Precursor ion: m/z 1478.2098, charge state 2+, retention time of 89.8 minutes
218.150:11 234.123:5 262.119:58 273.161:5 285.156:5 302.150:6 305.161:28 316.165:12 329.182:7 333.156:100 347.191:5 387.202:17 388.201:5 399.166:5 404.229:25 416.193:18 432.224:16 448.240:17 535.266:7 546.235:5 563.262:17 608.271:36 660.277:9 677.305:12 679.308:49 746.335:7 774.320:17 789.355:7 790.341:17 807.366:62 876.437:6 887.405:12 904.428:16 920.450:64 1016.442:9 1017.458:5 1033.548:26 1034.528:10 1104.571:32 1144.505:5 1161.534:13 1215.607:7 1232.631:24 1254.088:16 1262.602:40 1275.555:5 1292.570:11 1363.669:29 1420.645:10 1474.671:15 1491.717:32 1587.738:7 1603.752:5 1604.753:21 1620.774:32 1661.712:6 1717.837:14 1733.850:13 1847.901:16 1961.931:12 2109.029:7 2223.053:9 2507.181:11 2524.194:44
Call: GGFAVPGFNFNNLEQMQAIIQAC[+57.0215]TEAK [almost certain]
Formula: C130H199N35O40S2
Calculated monoisotopic mass: 2954.4055 Da
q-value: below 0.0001
Protein match: fructose-bisphosphate aldolase (EHI_098570, C4LXD7)
Precursor neutral mass: 2954.405 Da
Interpreted peaks:
218.150 11 y2
234.123 5 a3
262.119 58 b3
273.161 5 ?
285.156 5 ?
302.150 6 int PGF
305.161 28 a4
316.165 12 ?
329.182 7 y3-H2O
333.156 100 b4
347.191 5 y3
387.202 17 ?
388.201 5 ?
399.166 5 ?
404.229 25 a5
416.193 18 int PGFN
432.224 16 b5
448.240 17 y4
535.266 7 ?
546.235 5 ?
563.262 17 int PGFNF
608.271 36 y5
660.277 9 ?
677.305 12 int PGFNFN
679.308 49 y6
746.335 7 ?
774.320 17 ?
789.355 7 y7-H2O
790.341 17 y7-NH3
807.366 62 y7
876.437 6 ?
887.405 12 ?
904.428 16 ?
920.450 64 y8
1016.442 9 ?
1017.458 5 ?
1033.548 26 ?
1034.528 10 ?
1104.571 32 y10
1144.505 5 ?
1161.534 13 ?
1215.607 7 y11-NH3
1232.631 24 y11
1254.088 16 y22-NH3^2+
1262.602 40 y22^2+
1275.555 5 ?
1292.570 11 ?
1363.669 29 y12
1420.645 10 ?
1474.671 15 ?
1491.717 32 y13
1587.738 7 ?
1603.752 5 y14-NH3
1604.753 21 ?
1620.774 32 y14
1661.712 6 ?
1717.837 14 ?
1733.850 13 y15
1847.901 16 y16
1961.931 12 y17
2109.029 7 ?
2223.053 9 y19
2507.181 11 y22-NH3
2524.194 44 y22

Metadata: The material is from Entamoeba histolytica HM-1:IMSS. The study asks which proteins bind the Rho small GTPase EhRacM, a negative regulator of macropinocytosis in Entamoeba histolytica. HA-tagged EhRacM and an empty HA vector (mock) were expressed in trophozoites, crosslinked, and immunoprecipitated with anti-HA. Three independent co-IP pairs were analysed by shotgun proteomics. Sample conditions: strain: HM-1:IMSS; material: trophozoites; genotype: empty vector (pEhEx-HA mock); treatment: DSP crosslinking; medium: BIS medium; extract: anti-HA co-immunoprecipitation eluate. The proteins underwent trypsin digestion. The instrument used was Orbitrap Fusion Lumos.